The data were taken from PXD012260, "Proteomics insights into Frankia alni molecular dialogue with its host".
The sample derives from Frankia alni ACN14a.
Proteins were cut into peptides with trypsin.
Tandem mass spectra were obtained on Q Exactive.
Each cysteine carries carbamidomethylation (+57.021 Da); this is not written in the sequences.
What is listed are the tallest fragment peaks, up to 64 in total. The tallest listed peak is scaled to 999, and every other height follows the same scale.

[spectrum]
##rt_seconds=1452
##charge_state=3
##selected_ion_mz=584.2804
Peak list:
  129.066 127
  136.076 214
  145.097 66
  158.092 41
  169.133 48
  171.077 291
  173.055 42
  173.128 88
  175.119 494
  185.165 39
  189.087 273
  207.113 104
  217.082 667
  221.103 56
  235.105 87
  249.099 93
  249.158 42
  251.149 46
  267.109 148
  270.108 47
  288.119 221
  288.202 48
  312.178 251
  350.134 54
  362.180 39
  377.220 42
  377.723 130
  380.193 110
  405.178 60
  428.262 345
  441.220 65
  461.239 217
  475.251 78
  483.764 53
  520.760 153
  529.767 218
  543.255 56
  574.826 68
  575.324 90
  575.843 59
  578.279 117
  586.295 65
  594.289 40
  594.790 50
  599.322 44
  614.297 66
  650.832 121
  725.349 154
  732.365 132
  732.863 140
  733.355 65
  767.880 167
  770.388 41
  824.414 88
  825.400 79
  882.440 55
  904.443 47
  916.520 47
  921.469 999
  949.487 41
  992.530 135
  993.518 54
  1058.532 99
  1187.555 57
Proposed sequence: TDAYLEHPVFHEHR (almost certain)
Mods: none
Molecular formula: C79H111N23O23
Mass error: -1.7 ppm
Matched intensity: 70%
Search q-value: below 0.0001
Source protein: Glycine dehydrogenase (decarboxylating) (gcvP, Q0RBX3)
Protein positions: 542-555
Species: Frankia alni
Order taken from the database: none
Ions assigned:
136.076 → imm Y
158.092 → y1-17
175.119 → y1
189.087 → a2
207.113 → internal AY-28
217.082 → b2
235.105 → internal AY
249.099 → internal EH-18
267.109 → internal EH
270.108 → b3-18
288.119 → b3
312.178 → y2
350.134 → internal DAY
362.180 → internal LEH-18
380.193 → internal LEH
441.220 → y3
461.239 → y7^2+
520.760 → y8-18^2+
529.767 → y8^2+
543.255 → internal YLEH
578.279 → y4
594.289 → y9^2+
594.790 → y9^2+ 13C
650.832 → y10^2+
725.349 → y5
732.365 → y11^2+
732.863 → y11^2+ 13C
767.880 → y12^2+
824.414 → y6
825.400 → y13^2+
904.443 → y7-17
921.469 → y7
1058.532 → y8